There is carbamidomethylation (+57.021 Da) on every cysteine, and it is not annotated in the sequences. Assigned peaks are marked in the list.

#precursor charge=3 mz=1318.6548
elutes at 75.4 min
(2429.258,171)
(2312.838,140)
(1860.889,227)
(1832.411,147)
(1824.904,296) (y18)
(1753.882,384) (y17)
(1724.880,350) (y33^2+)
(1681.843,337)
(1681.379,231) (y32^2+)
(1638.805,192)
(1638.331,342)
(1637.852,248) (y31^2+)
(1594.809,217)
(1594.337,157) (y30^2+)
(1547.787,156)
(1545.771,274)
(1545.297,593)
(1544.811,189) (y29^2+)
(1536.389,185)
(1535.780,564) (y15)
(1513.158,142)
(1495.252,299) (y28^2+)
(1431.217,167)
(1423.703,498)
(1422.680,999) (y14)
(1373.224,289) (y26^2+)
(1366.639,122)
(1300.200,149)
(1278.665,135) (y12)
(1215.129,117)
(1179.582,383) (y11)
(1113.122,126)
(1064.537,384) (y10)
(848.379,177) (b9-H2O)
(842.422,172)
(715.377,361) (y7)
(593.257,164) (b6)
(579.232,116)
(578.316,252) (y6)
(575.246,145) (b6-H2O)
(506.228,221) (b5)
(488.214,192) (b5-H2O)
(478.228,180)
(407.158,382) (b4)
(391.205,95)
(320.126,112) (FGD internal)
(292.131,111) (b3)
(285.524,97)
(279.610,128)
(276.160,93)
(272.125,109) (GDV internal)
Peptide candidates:
1) SFGDVSSSVVEDFGLAYKQLAAFIGSVDSYVHSSASVK (highly likely)
Mods: none
Formula: C178H269N43O59
Theoretical neutral mass: 3952.9371 Da
Mass error: +1.4 ppm
Backbone bonds with an ion: 18 of 37
Protein: Vitellogenin A (VgA, A0A1L5LBJ0)
Location: 271-308
Precursor neutral mass: 3952.943 Da

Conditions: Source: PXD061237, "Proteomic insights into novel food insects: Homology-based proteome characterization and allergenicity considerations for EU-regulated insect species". Six edible insect species were profiled by nanoflow LC-MS/MS to build homology-based protein databases and detect allergens. The design compares species rather than treatments. Experimental condition: material: dried whole insect powder. The peptides result from digestion with trypsin. Instrument = Q Exactive HF.